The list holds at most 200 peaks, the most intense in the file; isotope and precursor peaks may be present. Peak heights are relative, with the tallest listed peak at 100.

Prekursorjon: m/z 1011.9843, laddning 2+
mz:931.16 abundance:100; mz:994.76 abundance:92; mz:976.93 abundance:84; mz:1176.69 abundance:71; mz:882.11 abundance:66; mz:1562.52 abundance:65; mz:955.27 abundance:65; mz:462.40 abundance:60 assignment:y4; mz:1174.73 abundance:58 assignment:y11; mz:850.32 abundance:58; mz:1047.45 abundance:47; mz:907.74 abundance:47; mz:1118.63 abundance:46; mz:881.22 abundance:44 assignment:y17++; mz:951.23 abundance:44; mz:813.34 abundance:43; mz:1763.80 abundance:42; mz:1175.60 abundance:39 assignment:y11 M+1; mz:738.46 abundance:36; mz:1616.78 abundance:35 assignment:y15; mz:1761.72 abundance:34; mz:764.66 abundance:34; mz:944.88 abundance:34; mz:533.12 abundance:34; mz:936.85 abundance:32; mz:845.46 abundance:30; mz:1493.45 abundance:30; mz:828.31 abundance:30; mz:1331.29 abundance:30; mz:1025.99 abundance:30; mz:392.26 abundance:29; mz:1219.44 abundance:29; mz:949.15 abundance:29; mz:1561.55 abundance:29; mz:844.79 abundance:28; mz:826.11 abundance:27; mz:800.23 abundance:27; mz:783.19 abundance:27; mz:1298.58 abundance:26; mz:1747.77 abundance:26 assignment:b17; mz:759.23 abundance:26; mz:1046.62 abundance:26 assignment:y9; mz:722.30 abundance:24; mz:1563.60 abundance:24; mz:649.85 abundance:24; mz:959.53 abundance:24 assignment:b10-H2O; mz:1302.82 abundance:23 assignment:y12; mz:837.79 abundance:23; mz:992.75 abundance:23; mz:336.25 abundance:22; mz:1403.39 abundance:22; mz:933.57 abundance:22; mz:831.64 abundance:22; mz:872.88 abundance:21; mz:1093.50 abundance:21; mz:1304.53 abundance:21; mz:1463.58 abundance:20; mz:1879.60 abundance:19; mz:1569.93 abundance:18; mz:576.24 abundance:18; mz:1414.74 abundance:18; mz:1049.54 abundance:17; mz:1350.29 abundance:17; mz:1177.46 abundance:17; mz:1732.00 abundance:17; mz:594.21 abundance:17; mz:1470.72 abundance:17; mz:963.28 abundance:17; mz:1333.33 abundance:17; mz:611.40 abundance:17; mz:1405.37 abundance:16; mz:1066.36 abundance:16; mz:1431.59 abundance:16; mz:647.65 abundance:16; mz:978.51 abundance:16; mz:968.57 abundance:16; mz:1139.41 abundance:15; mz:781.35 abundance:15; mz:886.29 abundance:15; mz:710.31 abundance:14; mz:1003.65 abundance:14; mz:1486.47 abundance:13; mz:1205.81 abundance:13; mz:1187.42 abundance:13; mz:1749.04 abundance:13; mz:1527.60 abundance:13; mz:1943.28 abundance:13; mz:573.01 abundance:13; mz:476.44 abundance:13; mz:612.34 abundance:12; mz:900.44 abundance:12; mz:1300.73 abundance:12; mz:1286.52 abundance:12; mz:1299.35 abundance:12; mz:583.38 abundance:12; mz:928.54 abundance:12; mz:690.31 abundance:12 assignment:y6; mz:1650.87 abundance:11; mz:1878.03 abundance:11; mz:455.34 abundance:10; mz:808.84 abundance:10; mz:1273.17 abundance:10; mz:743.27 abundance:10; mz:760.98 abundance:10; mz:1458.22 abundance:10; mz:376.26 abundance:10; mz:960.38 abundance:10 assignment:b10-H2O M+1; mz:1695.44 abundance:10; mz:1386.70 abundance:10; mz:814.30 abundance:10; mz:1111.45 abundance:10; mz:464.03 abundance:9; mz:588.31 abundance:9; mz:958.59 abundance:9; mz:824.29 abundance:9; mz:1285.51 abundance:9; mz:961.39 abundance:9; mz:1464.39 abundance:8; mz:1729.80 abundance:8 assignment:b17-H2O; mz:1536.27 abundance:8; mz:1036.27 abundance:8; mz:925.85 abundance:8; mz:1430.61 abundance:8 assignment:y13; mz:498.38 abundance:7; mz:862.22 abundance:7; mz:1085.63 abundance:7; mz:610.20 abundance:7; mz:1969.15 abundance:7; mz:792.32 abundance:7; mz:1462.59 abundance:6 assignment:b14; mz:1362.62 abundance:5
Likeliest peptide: YVSGGEQQGADLQEVSVEK
Posterior probability: 0.99
Chemical formula: C85H135N23O34
Monoisotopic mass: 2021.9542 Da
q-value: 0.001
Protein match: Uncharacterized protein (KP509_34G055000, A0A8T2QK62)
Measured neutral mass: 2021.954 Da

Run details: The biological source of the sample is Ceratopteris richardii. Sample conditions: run type: fraction series; material: frond extract; extract: native extract, size exclusion chromatography. For digestion, trypsin was used. Instrument for these spectra: Orbitrap Fusion. Fragment masses are of low resolution, good to about 0.5 m/z.